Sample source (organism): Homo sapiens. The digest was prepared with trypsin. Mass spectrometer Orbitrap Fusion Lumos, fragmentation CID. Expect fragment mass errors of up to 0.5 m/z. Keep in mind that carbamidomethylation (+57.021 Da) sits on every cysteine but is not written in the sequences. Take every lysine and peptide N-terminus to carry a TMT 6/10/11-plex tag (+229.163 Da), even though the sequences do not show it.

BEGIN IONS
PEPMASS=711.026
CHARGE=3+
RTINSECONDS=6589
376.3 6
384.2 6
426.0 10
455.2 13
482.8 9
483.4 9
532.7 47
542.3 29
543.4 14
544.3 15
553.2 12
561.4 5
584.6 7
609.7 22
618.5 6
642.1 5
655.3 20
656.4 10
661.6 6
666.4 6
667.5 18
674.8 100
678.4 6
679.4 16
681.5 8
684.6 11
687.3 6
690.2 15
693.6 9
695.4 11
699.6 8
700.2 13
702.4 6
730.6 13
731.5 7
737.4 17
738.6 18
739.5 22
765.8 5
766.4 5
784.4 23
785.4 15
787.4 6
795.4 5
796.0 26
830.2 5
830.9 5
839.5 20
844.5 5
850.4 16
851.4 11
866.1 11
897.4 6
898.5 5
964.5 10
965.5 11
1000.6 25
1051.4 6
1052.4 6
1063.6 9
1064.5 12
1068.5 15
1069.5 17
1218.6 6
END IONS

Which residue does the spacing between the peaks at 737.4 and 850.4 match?
The step is 113.0; leucine or isoleucine (L/I) has residue mass 113.1 and matches it.

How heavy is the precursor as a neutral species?
By the relation M = (m/z − 1.00728) × 3, M is 2130.056 Da.

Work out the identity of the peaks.
384.2 = y3, 455.2 = y4, 532.7 = b7²⁺, 542.3 = y5, 584.6 = y11²⁺, 655.3 = y6, 656.4 = y6 iso1, 674.8 = b10²⁺, 737.4 = b4, 766.4 = y7-H2O, 784.4 = y7, 785.4 = y7 iso1, 850.4 = b5, 897.4 = y8, 964.5 = b6, 1063.6 = b7, 1068.5 = y10

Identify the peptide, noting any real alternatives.
DYTQINVGNLELSANHN 0.99

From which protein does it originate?
Probable ATP-dependent RNA helicase DDX17 (DDX17, Q92841), residues 373 to 389.

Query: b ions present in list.
b4, b5, b6, b7 and b10.

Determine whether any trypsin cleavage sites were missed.
No, none.